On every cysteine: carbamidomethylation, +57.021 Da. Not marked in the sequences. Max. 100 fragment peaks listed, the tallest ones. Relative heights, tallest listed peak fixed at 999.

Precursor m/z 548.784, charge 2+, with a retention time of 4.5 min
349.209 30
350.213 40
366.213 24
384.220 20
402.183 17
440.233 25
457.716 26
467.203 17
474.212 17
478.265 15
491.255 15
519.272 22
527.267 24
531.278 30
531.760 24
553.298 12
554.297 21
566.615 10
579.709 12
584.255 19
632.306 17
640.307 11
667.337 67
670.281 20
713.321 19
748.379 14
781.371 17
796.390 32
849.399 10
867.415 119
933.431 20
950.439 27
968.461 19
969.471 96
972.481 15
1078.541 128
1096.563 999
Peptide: KTAENGFTTK - 99%
PTMs: none
Molecular formula: C47H77N13O17
Calculated monoisotopic mass: 1095.5560 Da
Bond coverage: 8 of 9
Protein match: beta-N-acetylhexosaminidase (SAMN05444388_102381, A0A1M5J4G6)
Protein positions: 725-734
Taxon: Flavobacterium johnsoniae
Measured neutral mass: 1095.553 Da
Peaks accounted for: prec+ at 1096.563, y(8)+ at 867.415, y(6)+ at 667.337, y(7)+ at 796.390, y(3)+ at 349.209, b(9)+ at 950.439, b(9)-NH3+ at 933.431, b(6)-NH3+ at 584.255, y(9)+ at 968.461, y(4)-H2O+ at 478.265, y(5)+ at 553.298, b(8)+ at 849.399

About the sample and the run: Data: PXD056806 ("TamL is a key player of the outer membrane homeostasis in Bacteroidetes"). Organism of origin: Flavobacterium johnsoniae. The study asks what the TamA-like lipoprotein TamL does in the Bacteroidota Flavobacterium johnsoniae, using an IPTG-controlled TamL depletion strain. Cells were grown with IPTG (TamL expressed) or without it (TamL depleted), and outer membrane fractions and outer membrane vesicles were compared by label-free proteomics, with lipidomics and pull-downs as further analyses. Recorded for this sample: medium: CYE medium. Digestion of the proteins employed trypsin. Data were collected on timsTOF Pro.